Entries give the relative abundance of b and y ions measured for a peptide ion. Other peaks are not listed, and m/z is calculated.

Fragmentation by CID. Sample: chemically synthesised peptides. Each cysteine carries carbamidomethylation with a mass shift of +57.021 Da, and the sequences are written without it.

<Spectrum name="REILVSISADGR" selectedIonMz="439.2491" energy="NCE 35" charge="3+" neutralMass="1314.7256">
<mz_array>175.119 232.140 253.122 286.151 306.197 309.664 347.167 349.713 353.180 399.235 402.714 406.255 418.204 449.771 485.290 505.237 512.319 515.798 542.803 571.314 611.388 618.321 698.420 705.353 811.504</mz_array>
<intensity_array>1 6 15 28 6 17 26 18 22 3 6 32 50 43 11 100 10 3 4 32 21 12 18 7 8</intensity_array>
<ann>"y1" "y2" "y5^2+" "b2" "b5^2+" "y6^2+" "y3" "b6^2+" "y7^2+" "b3" "y8^2+" "b7^2+" "y4" "b8^2+" "b9^2+" "y5" "b4" "y10^2+" "b10^2+" "b11^2+" "b5" "y6" "b6" "y7" "b7"</ann>
</Spectrum>

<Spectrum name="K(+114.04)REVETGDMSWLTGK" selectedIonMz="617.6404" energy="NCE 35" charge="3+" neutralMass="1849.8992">
<mz_array>200.127 204.134 264.648 302.676 305.182 314.182 346.192 378.704 399.246 411.713 418.266 429.227 457.738 469.226 497.737 515.252 528.289 548.261 580.772 604.345 624.288 627.357 662.316 691.377 717.328 726.837 756.400 773.870 804.888 822.418 824.393 852.904 857.448 914.469 937.445 994.466 1029.496 1095.514 1160.536 1247.568 1433.648</mz_array>
<intensity_array>3 12 3 11 41 6 9 34 11 20 29 79 25 13 17 97 8 52 81 55 5 21 6 100 26 10 50 90 34 38 63 36 11 10 29 29 4 15 1 1 1</intensity_array>
<ann>"b2^2+" "y2" "b3^2+" "y5^2+" "y3" "b4^2+" "y6^2+" "b5^2+" "b2" "y7^2+" "y4" "b6^2+" "b7^2+" "y8^2+" "y9^2+" "b8^2+" "b3" "y10^2+" "b9^2+" "y5" "b10^2+" "b4" "y12^2+" "y6" "b11^2+" "y13^2+" "b5" "b12^2+" "y14^2+" "y7" "b13^2+" "b14^2+" "b6" "b7" "y8" "y9" "b8" "y10" "b9" "b10" "b11"</ann>
</Spectrum>

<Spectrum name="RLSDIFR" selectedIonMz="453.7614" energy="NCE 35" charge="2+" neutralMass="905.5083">
<mz_array>175.119 322.187 357.224 375.711 435.271 472.251 550.298 585.336 637.330 732.404 750.414</mz_array>
<intensity_array>15 3 4 4 100 84 3 16 6 18 10</intensity_array>
<ann>"y1" "y2" "b3" "y6^2+" "y3" "b4" "y4" "b5" "y5" "b6" "y6"</ann>
</Spectrum>

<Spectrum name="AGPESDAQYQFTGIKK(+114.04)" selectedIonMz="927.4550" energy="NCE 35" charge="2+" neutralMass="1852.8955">
<mz_array>261.156 355.161 389.251 442.193 502.335 557.220 559.356 628.257 660.404 706.862 750.378 756.316 797.381 807.472 814.899 863.426 891.936 919.379 935.531 1047.438 1098.594 1194.506 1226.653 1295.554 1297.690 1352.575 1412.717 1465.659 1499.749 1593.754 1628.792</mz_array>
<intensity_array>4 4 40 3 9 14 33 12 41 1 8 16 2 56 1 100 12 6 7 16 64 14 26 13 44 4 21 29 23 12 2</intensity_array>
<ann>"y1" "b4" "y2" "b5" "y3" "b6" "y4" "b7" "y5" "y11^2+" "y12^2+" "b8" "b15^2+" "y6" "y13^2+" "y14^2+" "y15^2+" "b9" "y7" "b10" "y8" "b11" "y9" "b12" "y10" "b13" "y11" "b14" "y12" "b15" "y13"</ann>
</Spectrum>

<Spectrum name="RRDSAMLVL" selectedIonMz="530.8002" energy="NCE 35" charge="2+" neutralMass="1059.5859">
<mz_array>231.170 258.138 293.656 313.210 344.254 359.177 415.719 428.236 465.253 515.268 586.306 633.364 717.346 830.430 929.499</mz_array>
<intensity_array>5 2 3 7 3 25 100 12 87 3 1 1 3 8 2</intensity_array>
<ann>"y2" "b4^2+" "b5^2+" "b2" "y3" "b6^2+" "b7^2+" "b3" "b8^2+" "b4" "b5" "y6" "b6" "b7" "b8"</ann>
</Spectrum>

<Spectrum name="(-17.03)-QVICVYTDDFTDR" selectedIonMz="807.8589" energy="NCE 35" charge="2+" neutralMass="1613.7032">
<mz_array>290.146 324.192 391.194 435.185 484.222 538.262 566.251 583.291 646.267 653.289 702.809 746.354 752.343 768.316 847.402 869.364 962.429 1032.427 1077.456 1131.495 1224.524 1291.526 1325.572</mz_array>
<intensity_array>4 8 10 1 16 9 3 41 47 13 37 38 3 25 18 52 4 100 4 16 10 3 4</intensity_array>
<ann>"y2" "b3" "y3" "y7^2+" "b4" "y4" "y9^2+" "b5" "y10^2+" "y5" "y11^2+" "b6" "y12^2+" "y6" "b7" "y7" "b8" "y8" "b9" "y9" "b10" "y10" "b11"</ann>
</Spectrum>

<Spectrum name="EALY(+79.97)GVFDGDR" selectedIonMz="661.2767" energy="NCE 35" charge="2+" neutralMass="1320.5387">
<mz_array>290.146 305.135 314.171 347.167 354.669 462.194 504.695 557.201 561.237 596.755 609.263 614.222 708.331 713.291 765.353 860.359 975.386 1008.382 1121.466 1147.434 1192.503</mz_array>
<intensity_array>2 2 3 13 4 40 13 7 100 15 83 3 7 10 53 7 5 28 4 3 2</intensity_array>
<ann>"y2" "y5^2+" "b3" "y3" "y6^2+" "y4" "y8^2+" "b4" "y9^2+" "y10^2+" "y5" "b5" "y6" "b6" "y7" "b7" "b8" "y8" "y9" "b10" "y10"</ann>
</Spectrum>

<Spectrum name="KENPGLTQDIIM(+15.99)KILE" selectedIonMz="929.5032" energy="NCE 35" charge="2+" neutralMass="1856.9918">
<mz_array>372.188 374.229 502.324 526.262 639.346 649.359 678.845 740.394 742.893 743.913 762.443 799.435 855.977 865.456 868.452 875.527 983.479 990.554 1096.563 1209.647 1219.660 1356.683 1484.778 1486.819 1600.861</mz_array>
<intensity_array>6 2 9 4 15 22 6 7 9 9 6 76 100 15 6 13 22 4 17 44 9 13 4 15 4</intensity_array>
<ann>"b3" "y3" "y4" "b5" "b6" "y5" "b12^2+" "b7" "b13^2+" "y13^2+" "y6" "b14^2+" "b15^2+" "y15^2+" "b8" "y7" "b9" "y8" "b10" "b11" "y10" "b12" "b13" "y13" "y14"</ann>
</Spectrum>